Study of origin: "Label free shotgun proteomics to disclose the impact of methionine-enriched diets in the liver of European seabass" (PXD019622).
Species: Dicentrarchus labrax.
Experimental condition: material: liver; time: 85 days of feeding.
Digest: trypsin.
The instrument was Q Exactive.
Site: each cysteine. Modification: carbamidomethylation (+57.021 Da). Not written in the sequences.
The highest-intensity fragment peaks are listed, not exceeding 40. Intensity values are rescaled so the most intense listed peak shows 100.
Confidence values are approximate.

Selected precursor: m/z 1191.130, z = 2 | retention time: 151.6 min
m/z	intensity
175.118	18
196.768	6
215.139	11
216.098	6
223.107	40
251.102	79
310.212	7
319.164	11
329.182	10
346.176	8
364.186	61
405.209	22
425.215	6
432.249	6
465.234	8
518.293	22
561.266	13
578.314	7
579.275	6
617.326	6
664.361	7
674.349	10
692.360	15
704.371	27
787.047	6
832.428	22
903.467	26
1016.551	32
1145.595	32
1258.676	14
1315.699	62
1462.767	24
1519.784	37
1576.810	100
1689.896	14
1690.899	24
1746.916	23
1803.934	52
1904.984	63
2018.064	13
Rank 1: SYIITGGLGGFGLELAQWLTER
Confidence in the match: near certain
PTMs: none
Molecular formula: C110H169N27O32
Calculated monoisotopic mass: 2380.2427 Da
Bonds covered: 19 of 21
Residues the ladder does not order: S1-Y2, T20-E21
Fragment annotation:
ion	m/z
y1	175.118
int. IT	215.139
int. TGG	216.098
a2	223.107
b2	251.102
int. ITGG	329.182
b3-H2O	346.176
b3	364.186
y3	405.209
y4	518.293
b5	578.314
b6-H2O	617.326
a7	664.361
b7-H2O	674.349
b7	692.360
y5	704.371
y6	832.428
y7	903.467
y8	1016.551
y9	1145.595
y10	1258.676
y11	1315.699
y12	1462.767
y13	1519.784
y14	1576.810
y15	1689.896
y15 iso1	1690.899
y16	1746.916
y17	1803.934
y18	1904.984
y19	2018.064